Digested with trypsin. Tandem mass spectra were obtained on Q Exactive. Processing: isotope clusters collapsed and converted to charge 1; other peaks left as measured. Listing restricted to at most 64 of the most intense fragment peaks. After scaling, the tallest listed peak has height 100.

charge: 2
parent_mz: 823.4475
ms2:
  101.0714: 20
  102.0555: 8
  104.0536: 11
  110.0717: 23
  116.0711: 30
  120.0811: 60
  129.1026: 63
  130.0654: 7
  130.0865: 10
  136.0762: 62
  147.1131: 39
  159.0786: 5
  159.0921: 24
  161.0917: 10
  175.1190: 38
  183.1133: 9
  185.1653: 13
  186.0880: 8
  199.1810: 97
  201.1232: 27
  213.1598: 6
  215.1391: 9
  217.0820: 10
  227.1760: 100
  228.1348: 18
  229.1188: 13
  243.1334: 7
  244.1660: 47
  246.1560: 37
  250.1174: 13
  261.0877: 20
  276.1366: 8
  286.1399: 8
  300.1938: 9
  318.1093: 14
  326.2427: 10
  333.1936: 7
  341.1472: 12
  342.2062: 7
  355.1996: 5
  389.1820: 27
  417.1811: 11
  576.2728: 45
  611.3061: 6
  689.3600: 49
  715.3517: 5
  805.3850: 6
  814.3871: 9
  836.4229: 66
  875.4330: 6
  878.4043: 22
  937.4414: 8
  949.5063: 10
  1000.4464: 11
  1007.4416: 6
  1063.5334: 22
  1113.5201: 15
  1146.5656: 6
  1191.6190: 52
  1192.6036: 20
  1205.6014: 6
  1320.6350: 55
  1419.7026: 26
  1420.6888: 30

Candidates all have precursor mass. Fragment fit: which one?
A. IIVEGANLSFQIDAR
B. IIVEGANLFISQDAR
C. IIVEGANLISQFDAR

(B)
Matched ions (b and y): 10 for A, 12 for B and 10 for C.

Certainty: 99%
Matched peaks:
  175.1190 y1
  246.1560 y2
  576.2728 y5
  689.3600 y6
  836.4229 y7
  949.5063 y8
  1063.5334 y9
  1191.6190 y11
  1320.6350 y12
  1419.7026 y13
  227.1760 b2
  326.2427 b3
  199.1810 a2
  183.1133 int. IS-H2O
  185.1653 int. IV-CO
  186.0880 int. AN
  201.1232 int. IS
  213.1598 int. IV
  228.1348 int. NL
  229.1188 int. VE
  286.1399 int. VEG
  101.0714 immonium Q
  102.0555 immonium E
  120.0811 immonium F